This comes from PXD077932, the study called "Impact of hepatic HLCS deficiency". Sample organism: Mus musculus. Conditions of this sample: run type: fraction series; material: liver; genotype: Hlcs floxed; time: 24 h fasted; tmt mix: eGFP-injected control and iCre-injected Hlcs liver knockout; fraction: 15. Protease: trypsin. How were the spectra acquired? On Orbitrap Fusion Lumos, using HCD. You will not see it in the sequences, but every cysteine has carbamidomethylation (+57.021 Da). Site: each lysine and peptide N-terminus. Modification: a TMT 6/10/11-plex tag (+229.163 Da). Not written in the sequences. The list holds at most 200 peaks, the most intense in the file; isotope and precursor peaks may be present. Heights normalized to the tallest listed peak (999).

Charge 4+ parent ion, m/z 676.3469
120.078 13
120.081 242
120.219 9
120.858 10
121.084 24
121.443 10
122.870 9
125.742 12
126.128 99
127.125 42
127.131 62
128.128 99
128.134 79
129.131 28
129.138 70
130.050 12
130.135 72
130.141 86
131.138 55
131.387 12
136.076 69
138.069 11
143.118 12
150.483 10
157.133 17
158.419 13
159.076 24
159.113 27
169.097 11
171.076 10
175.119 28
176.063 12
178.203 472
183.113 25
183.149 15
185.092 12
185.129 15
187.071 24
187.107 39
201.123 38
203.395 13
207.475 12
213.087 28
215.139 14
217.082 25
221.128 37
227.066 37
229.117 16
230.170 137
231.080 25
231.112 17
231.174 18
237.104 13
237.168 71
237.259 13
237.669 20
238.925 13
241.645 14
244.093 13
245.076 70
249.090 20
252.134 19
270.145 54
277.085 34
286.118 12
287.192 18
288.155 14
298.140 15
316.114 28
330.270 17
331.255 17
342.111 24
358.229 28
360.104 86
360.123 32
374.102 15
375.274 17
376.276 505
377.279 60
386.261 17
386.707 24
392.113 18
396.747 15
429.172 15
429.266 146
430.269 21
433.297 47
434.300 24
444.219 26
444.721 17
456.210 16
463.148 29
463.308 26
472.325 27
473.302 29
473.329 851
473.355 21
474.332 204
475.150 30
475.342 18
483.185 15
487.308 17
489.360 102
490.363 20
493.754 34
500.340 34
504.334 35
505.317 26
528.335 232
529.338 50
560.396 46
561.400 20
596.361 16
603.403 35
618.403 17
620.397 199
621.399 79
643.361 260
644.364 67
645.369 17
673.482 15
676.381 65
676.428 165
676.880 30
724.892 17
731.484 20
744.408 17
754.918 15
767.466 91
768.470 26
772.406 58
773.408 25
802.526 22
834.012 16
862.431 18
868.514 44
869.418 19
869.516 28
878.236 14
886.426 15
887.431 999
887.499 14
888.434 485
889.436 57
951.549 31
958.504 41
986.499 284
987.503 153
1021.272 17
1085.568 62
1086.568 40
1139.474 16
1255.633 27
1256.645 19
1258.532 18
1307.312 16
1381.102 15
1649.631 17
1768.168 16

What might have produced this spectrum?
GAAVDEDVVTSVADEM(ox)TFFPK
Conf.: high
Close rivals: none

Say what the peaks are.
120.081 -> Imm-F; 121.084 -> Imm-F 13C; 126.128 -> reporter ion; 127.125 -> reporter ion; 127.131 -> reporter ion; 128.128 -> reporter ion; 128.134 -> reporter ion; 129.131 -> reporter ion; 129.138 -> reporter ion; 130.135 -> reporter ion; 130.141 -> reporter ion; 131.138 -> reporter ion; 159.076 -> internal-AD-CO; 159.113 -> internal-SV-CO; 169.097 -> internal-SV-H2O; 183.113 -> internal-VT-H2O; 187.071 -> internal-AD; 187.107 -> internal-SV; 201.123 -> internal-VT; 217.082 -> internal-DE-CO; 227.066 -> internal-DE-H2O; 230.170 -> tag ion; 231.080 -> internal-M(ox)T-H2O; 231.174 -> tag ion 13C; 237.168 -> y2²⁺; 237.669 -> y2²⁺ 13C; 245.076 -> internal-DE; 249.090 -> internal-M(ox)T; 270.145 -> internal-VTS-H2O; 277.085 -> internal-EM(ox); 287.192 -> b1; 288.155 -> internal-VTS; 316.114 -> internal-ADE; 358.229 -> b2; 360.104 -> internal-DED; 374.102 -> internal-DEM(ox)-H2O; 376.276 -> y1; 377.279 -> y1 13C; 392.113 -> internal-DEM(ox); 429.266 -> b3; 430.269 -> b3 13C; 463.148 -> internal-ADEM(ox); 473.329 -> y2; 474.332 -> y2 13C; 500.340 -> a4; 528.335 -> b4; 529.338 -> b4 13C; 620.397 -> y3; 621.399 -> y3 13C; 643.361 -> b5; 644.364 -> b5 13C; 645.369 -> b5 13C2; 744.408 -> a6; 767.466 -> y4; 768.470 -> y4 13C; 772.406 -> b6; 773.408 -> b6 13C; 868.514 -> y5; 869.418 -> b7-H2O; 869.516 -> y5 13C; 887.431 -> b7; 888.434 -> b7 13C; 889.436 -> b7 13C2; 951.549 -> y6-CH4SO; 958.504 -> a8; 986.499 -> b8; 987.503 -> b8 13C; 1085.568 -> b9; 1086.568 -> b9 13C; 1255.633 -> b11-H2O; 1256.645 -> b11-H2O 13C